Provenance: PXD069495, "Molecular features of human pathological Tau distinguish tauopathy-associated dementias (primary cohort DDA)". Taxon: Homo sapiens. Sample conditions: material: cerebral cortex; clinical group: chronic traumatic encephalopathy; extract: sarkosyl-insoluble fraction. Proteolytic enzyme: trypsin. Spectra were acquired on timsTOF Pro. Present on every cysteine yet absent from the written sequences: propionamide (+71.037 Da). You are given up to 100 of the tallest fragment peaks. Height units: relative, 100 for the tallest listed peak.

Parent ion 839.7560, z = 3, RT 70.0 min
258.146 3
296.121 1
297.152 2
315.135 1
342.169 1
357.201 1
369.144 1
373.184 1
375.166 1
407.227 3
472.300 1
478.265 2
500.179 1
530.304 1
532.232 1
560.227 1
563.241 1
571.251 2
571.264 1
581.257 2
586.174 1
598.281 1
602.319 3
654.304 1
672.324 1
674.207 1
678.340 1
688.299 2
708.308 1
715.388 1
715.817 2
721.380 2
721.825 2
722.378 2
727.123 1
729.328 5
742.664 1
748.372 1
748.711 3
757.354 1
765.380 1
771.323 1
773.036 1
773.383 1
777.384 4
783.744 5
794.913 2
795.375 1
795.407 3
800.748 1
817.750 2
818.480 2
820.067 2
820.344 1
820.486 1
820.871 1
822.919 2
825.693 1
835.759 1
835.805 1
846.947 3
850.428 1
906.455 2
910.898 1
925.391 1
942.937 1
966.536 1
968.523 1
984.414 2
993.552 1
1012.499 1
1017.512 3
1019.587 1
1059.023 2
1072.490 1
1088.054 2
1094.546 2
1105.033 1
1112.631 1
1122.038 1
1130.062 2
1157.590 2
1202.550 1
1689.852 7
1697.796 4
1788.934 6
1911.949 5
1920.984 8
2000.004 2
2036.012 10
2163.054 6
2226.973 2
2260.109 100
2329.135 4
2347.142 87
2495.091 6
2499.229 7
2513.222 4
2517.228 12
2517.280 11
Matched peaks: y4 at 478.265, y7 at 818.480, y13++ at 721.380, y14++ at 794.913, y15 at 1689.852, y16 at 1788.934, y18++ at 1017.512, y19 at 2163.054, y20 at 2260.109, y21 at 2347.142, b3 at 258.146, b6 at 598.281, b7 at 729.328, b18 at 1911.949, y20-NH3++ at 1122.038, y21-H2O at 2329.135, b6-NH3 at 581.257
Assignment: AVSPENMVTFSENHGVVIQPAYK 0.99
Mods: none; Calculated mass: 2516.2370 Da; Precursor error: +3.7 ppm; Bond coverage: 12 of 22; From protein: OX-2 membrane glycoprotein (CD200, P41217); Taxon: Homo sapiens; Measured neutral mass: 2516.246 Da; Order taken from the database: A1-V2, S11-V16, V17-I18, P20-K23